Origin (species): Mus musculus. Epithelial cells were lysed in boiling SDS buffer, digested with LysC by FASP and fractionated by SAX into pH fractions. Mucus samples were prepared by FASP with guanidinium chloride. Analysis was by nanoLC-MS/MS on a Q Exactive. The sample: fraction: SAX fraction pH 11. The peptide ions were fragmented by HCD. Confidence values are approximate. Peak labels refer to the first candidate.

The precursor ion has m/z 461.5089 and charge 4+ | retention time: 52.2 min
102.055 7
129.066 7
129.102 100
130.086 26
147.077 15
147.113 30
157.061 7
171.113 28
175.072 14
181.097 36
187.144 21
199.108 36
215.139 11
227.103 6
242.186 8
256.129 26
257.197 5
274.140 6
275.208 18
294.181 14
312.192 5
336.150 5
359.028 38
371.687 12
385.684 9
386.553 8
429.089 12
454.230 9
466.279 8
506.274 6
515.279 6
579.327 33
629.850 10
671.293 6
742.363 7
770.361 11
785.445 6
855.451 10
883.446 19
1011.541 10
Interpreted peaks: {"147.113": "y(1)", "275.208": "y(2)", "466.279": "y(7)^2", "579.327": "y(9)^2", "386.553": "y(9)^3", "629.850": "y(10)^2", "785.445": "y(13)^2", "175.072": "b(2)", "274.140": "b(3)", "129.102": "y(1)-18", "130.086": "y(1)-17", "257.197": "y(2)-18", "157.061": "b(2)-18", "256.129": "b(3)-18", "454.230": "b(5)-18", "147.077": "a(2)", "294.181": "internal-PTI-18", "312.192": "internal-PTI", "671.293": "internal-PEC[Carbamidomethyl]RQ", "770.361": "internal-PEC[Carbamidomethyl]RQV", "102.055": "Imm-E"}
Sequence: SSVPTITPEC[Carbamidomethyl]RQVLKK, probability 90%
Modifications: carbamidomethylation on C10 | Chemical formula: C79H139N23O25S | Intensity explained: 56% | Backbone bonds with an ion: 7 of 15 | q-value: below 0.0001 | From protein: Secretogranin-1 (Chgb, P16014) | Position in protein: 48-63 | Protein's organism: Mus musculus